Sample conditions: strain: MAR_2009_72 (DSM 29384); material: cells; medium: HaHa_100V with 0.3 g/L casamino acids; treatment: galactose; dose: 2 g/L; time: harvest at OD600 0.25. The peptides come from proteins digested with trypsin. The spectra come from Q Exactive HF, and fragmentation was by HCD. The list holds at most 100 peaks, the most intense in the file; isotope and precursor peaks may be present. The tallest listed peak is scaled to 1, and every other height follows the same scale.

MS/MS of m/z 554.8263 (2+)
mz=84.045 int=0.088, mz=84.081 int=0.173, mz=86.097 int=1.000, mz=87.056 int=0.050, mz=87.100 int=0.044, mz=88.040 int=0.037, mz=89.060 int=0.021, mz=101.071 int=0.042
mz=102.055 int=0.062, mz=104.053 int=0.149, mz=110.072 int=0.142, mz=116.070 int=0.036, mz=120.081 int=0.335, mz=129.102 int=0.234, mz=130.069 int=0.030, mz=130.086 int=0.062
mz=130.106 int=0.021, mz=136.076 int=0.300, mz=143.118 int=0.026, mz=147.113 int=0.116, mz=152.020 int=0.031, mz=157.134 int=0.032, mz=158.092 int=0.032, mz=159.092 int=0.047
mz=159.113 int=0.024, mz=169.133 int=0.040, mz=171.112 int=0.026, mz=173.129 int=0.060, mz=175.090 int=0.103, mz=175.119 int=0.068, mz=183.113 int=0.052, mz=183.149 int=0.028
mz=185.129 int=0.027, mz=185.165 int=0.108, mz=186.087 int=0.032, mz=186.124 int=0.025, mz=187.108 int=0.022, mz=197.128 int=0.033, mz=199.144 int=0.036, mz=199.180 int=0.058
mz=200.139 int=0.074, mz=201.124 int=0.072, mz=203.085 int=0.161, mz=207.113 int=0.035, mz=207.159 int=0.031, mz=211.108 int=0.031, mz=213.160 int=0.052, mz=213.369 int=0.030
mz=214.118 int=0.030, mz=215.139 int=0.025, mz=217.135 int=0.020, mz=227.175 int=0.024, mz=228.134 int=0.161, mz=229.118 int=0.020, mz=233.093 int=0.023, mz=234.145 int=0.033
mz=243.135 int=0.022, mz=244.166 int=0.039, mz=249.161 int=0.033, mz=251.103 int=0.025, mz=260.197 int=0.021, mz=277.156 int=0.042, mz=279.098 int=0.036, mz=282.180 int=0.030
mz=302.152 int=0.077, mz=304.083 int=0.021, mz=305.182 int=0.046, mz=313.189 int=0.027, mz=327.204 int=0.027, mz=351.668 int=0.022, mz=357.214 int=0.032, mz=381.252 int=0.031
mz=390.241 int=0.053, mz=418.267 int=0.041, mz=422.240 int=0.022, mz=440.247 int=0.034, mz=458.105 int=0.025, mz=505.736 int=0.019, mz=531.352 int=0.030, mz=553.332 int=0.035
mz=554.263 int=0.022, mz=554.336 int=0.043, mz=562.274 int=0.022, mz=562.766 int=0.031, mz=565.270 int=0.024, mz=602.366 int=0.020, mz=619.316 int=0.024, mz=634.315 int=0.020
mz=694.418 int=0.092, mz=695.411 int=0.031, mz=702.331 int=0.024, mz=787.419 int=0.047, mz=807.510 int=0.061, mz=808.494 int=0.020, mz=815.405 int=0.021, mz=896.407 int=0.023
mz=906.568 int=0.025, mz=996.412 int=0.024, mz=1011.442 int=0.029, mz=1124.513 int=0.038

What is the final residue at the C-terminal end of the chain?
It is lysine (K).

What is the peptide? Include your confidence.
{"MAVIYLLASK": "99%"}

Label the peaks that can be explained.
- y1, 147.113
- y2, 234.145
- y3, 305.182
- y4, 418.267
- y5, 531.352
- y6, 694.418
- y8, 906.568
- b2, 203.085
- b3, 302.152
- y1-H2O, 129.102
- y1-NH3, 130.086
- a2, 175.090
- internal IYL, 390.241
- Imm-K-NH3, 84.081
- Imm-L/I, 86.097
- Imm-M, 104.053
- Imm-Y, 136.076
- Imm-L/I iso1, 87.100
- y1-H2O iso1, 130.106

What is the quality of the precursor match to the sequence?
Expected m/z 554.8254; deviation +1.7 ppm.

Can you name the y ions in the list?
y1, y2, y3, y4, y5, y6 and y8.

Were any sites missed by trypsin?
No missed cleavages.